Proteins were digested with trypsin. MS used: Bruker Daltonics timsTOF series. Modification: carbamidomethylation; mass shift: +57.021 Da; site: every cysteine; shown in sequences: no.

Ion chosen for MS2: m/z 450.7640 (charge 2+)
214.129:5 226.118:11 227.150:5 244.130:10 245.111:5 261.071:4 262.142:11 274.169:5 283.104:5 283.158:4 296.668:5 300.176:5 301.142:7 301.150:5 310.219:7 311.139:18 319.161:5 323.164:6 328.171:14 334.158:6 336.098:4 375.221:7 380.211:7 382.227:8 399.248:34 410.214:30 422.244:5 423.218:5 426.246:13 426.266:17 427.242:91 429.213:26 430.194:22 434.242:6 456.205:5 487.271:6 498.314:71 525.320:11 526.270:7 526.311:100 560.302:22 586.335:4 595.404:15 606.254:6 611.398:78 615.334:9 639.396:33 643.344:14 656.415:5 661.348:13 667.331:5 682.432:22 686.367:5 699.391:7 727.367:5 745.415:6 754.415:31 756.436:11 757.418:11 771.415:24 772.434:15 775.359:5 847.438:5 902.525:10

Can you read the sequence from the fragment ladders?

With a charge of 2+, the precursor at m/z 450.7640 amounts to 899.513 Da as a neutral molecule.

Stepping through the b ions from the N-terminus, beginning from a proton (1.007):
b2 214.129: +213.122 = a gap that could be G + R, or N + V
b3 328.171: +114.042 = N
b4 427.242: +99.071 = V
b5 526.311: +99.069 = V
b6 639.396: +113.085 = L/I
b7 754.415: +115.019 = D
Delta mass, final b ion to full peptide (MH+ minus water): 128.10 = K

From these steps alone: <213.122>NVVLDK. Any L could be I.

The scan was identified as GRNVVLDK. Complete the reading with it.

Gap 213.122 -> GR (213.123)
Whole peptide: calculated 899.519 Da, measured 899.513.

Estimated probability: 0.99
Assignments: 214.129 b2 | 244.130 y2-H2O | 245.111 y2-NH3 | 262.142 y2 | 300.176 a3 | 328.171 b3 | 375.221 y3 | 399.248 a4 | 410.214 b4-NH3 | 427.242 b4 | 498.314 a5 | 526.311 b5 | 611.398 a6 | 639.396 b6 | 754.415 b7